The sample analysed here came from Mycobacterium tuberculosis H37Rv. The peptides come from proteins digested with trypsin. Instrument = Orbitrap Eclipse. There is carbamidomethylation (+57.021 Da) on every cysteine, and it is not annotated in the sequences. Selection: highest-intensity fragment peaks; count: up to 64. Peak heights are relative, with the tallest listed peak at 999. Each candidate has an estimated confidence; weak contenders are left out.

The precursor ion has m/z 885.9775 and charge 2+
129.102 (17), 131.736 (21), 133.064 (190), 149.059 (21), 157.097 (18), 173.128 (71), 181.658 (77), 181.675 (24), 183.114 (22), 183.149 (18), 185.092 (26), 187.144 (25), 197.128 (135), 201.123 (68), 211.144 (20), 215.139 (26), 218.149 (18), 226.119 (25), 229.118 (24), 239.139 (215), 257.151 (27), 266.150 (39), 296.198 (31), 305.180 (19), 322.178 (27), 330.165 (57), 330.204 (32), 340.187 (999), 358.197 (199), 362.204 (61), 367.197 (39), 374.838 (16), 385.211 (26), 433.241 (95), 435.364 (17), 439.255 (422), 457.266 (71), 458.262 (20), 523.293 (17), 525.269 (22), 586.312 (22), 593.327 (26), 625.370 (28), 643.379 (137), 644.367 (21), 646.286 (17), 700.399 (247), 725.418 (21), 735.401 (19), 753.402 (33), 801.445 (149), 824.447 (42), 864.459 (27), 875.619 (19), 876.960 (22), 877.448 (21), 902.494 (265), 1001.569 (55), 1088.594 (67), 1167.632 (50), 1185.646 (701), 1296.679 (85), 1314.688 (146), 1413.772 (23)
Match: [Acetyl]-TITVEPSVTTGPIAGSAK (very strong)
Modified residues: acetylation on the N-terminus
Elemental formula: C77H131N19O28
Calculated mass: 1769.9411 Da
Matched intensity: 83%
Backbone bonds with an ion: 14 of 17
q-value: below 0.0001
From protein: Phosphomethylpyrimidine synthase (thiC, P9WG79)
Neutral mass: 1769.940 Da
Residues whose order the peaks leave open: T1-I2, P12-I13, A17-K18
Assigned peaks:
129.102 17 y1-H2O
131.736 21 ?
133.064 190 ?
149.059 21 ?
157.097 18 internal PS-CO
173.128 71 ?
181.658 77 ?
181.675 24 ?
183.114 22 ?
183.149 18 internal PI-CO
185.092 26 internal PS
187.144 25 internal IT-CO
197.128 135 internal IT-H2O
201.123 68 y2-NH3
211.144 20 internal PI
215.139 26 internal IT
218.149 18 y2
226.119 25 ?
229.118 24 internal VE
239.139 215 b2-H2O
257.151 27 b2
266.150 39 ?
296.198 31 ?
305.180 19 y3
322.178 27 ?
330.165 57 internal TVE
330.204 32 a3
340.187 999 b3-H2O
358.197 199 b3
362.204 61 y4
367.197 39 ?
374.838 16 ?
385.211 26 internal PSVT
433.241 95 y5
435.364 17 ?
439.255 422 b4-H2O
457.266 71 b4
458.262 20 ?
523.293 17 ?
525.269 22 ?
586.312 22 b5
593.327 26 y13(2+)
625.370 28 y7-H2O
643.379 137 y7
644.367 21 ?
646.286 17 ?
700.399 247 y8
725.418 21 ?
735.401 19 ?
753.402 33 ?
801.445 149 y9
824.447 42 ?
864.459 27 ?
875.619 19 ?
876.960 22 ?
877.448 21 ?
902.494 265 y10
1001.569 55 y11
1088.594 67 y12
1167.632 50 y13-H2O
1185.646 701 y13
1296.679 85 y14-H2O
1314.688 146 y14
1413.772 23 y15